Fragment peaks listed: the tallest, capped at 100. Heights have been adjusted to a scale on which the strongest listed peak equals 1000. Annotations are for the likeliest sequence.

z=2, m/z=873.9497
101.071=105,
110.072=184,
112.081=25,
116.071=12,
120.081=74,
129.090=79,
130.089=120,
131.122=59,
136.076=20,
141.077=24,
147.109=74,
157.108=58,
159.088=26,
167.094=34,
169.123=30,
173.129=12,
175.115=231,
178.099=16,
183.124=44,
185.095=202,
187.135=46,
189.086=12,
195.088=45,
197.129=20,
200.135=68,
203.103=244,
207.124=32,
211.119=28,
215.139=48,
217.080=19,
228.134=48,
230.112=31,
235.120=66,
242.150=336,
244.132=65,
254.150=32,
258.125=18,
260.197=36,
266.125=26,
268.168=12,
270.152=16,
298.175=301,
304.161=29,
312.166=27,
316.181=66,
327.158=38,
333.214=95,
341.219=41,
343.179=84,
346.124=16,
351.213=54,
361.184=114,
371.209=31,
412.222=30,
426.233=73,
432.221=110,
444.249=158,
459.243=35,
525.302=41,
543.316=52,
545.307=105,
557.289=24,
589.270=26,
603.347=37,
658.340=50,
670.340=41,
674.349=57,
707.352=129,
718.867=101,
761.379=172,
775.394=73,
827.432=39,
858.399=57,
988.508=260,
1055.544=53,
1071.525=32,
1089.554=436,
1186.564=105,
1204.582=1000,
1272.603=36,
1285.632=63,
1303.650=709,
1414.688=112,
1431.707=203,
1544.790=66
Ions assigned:
| m/z | ion |
|---|---|
| 304.161 | y2 +ER |
| 361.184 | y3 +G |
| 432.221 | y4 +A |
| 545.307 | y5 +L |
| 674.349 | y6 +E |
| 761.379 | y7 +S |
| 988.508 | y9 +LN |
| 1089.554 | y10 +T |
| 1204.582 | y11 +D |
| 1303.650 | y12 +V |
| 1431.707 | y13 +Q |
| 1544.790 | y14 +L |
| 203.103 | b2 +TT |
| 444.249 | b4 +LQ |
| 543.316 | b5 +V |
| 658.340 | b6 +D |
| 157.108 | y1-H2O |
| 858.399 | y8-NH3 |
| 1186.564 | y11-H2O |
| 1285.632 | y12-H2O |
| 1414.688 | y13-NH3 |
| 707.352 | y13-H2O^2+ |
| 185.095 | b2-H2O |
| 298.175 | b3-H2O |
| 426.233 | b4-H2O |
| 525.302 | b5-H2O |
| 1055.544 | b10-H2O |
| 189.086 | DT-CO internal |
| 197.129 | TL-H2O internal |
| 215.139 | TL internal |
| 217.080 | DT internal |
| 228.134 | QV internal |
| 242.150 | LQ internal |
| 341.219 | LQV internal |
| 101.071 | imm Q |
First choice: TTLQVDTLNSELAGER (high)
Mods: none; Elemental formula: C72H123N21O29; Calculated monoisotopic mass: 1745.8796 Da; Precursor mass error: +3.0 ppm; Intensity explained: 69%; Cleavages seen: 12 of 15; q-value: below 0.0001

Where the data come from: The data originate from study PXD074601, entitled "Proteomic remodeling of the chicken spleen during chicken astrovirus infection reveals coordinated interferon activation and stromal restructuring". Source organism: Gallus gallus. Conditions of this sample: strain: specific-pathogen-free White Leghorn; material: spleen; time: 4 days post-infection. Proteins were digested with trypsin. Run on Q Exactive.